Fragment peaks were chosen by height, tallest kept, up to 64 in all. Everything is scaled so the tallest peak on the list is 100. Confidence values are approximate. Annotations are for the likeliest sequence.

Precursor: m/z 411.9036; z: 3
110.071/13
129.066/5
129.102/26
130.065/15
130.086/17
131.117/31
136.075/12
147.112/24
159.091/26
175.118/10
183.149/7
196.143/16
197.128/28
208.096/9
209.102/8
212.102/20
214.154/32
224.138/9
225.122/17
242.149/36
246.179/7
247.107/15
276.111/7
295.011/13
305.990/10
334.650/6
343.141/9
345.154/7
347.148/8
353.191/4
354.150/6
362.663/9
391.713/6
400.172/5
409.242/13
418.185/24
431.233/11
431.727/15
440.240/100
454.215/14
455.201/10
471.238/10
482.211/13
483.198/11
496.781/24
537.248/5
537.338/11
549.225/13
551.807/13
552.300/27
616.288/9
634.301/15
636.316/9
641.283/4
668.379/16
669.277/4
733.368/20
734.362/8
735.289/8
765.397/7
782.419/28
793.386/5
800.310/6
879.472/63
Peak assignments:
147.112 y1
246.179 y2
409.242 y3
537.338 y4
668.379 y5
782.419 y6
391.713 y6(2+)
879.472 y7
440.240 y7(2+)
496.781 y8(2+)
242.149 b2
129.102 y1-H2O
130.086 y1-NH3
765.397 y6-NH3
431.727 y7-NH3(2+)
552.300 y9-NH3(2+)
224.138 b2-H2O
225.122 b2-NH3
214.154 a2
212.102 internal PN
343.141 internal PNM
471.238 internal PNMK
537.248 internal NMKY
634.301 internal PNMKY
733.368 internal PNMKYV
136.075 Y immonium
Shortlist:
1) LQLPNMKYVK, 0.99
Elemental formula: C57H96N14O14S; Mass error: -5.0 ppm; Protein: Fermitin family homolog 2 (FERMT2, Q96AC1); Position in protein: 101-110; Species: Homo sapiens; Precursor neutral mass: 1232.689 Da; Stretches of unproven order: L1-Q2

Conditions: The biological source of the sample is Homo sapiens. The protease here was trypsin. Fragmentation was carried out by HCD.